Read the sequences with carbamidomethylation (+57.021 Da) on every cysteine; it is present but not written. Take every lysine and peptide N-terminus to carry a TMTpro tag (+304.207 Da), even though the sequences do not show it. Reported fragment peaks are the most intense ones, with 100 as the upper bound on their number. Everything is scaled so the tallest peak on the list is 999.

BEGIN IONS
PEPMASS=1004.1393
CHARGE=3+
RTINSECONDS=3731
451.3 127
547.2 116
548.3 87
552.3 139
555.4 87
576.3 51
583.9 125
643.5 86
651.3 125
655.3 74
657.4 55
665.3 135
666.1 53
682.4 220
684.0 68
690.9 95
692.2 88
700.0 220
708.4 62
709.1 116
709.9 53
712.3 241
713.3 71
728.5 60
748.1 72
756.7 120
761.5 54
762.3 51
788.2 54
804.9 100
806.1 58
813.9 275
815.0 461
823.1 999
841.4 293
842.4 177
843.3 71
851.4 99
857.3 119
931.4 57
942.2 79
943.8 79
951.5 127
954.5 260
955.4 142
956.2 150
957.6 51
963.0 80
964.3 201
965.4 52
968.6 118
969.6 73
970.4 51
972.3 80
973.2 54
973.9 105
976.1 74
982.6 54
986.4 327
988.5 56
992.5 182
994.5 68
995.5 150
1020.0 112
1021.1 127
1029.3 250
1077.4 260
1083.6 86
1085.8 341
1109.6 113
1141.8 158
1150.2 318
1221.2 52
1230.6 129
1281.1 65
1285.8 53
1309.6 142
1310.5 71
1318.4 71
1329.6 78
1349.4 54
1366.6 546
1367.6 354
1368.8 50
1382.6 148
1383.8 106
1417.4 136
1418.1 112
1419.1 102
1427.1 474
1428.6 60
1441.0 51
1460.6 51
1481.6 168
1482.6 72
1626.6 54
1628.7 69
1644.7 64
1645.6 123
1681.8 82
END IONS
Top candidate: ATFGCH(+15.99)DGYSLDGPEEIECTK (prob. 35%)
Precursor neutral mass: 3009.396 Da
Ion assignments:
y(1)	451.3
y(2)	552.3
b(7)²⁺	555.4
b(8)²⁺	583.9
y(8)²⁺	655.3
b(9)²⁺	665.3
b(10)-H2O²⁺	700.0
b(10)²⁺	709.1
y(3)	712.3
y(3) M+1	713.3
b(12)-H2O²⁺	813.9
b(12)²⁺	823.1
y(4) or b(5)	841.4
b(13)²⁺	851.4
y(14)²⁺	951.5
y(5)	954.5
y(5) M+1	955.4
b(15)²⁺	964.3
b(6)	994.5
b(16)-H2O²⁺	1020.0
b(16)²⁺	1029.3
y(6)	1083.6
y(16)²⁺ or b(17)²⁺	1085.8
b(7)	1109.6
b(18)²⁺	1150.2
y(8)	1309.6
y(8) M+1	1310.5
b(9)	1329.6
y(9)	1366.6
y(9) M+1	1367.6
y(10)	1481.6
y(10) M+1	1482.6
b(12)	1644.7
y(12)	1681.8

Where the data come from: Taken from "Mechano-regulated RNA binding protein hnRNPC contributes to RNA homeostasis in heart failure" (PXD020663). Species of origin: Homo sapiens. Digestion was done with trypsin. Data were collected with CID fragmentation on Orbitrap Fusion Lumos. Expect fragment mass errors of up to 0.5 m/z.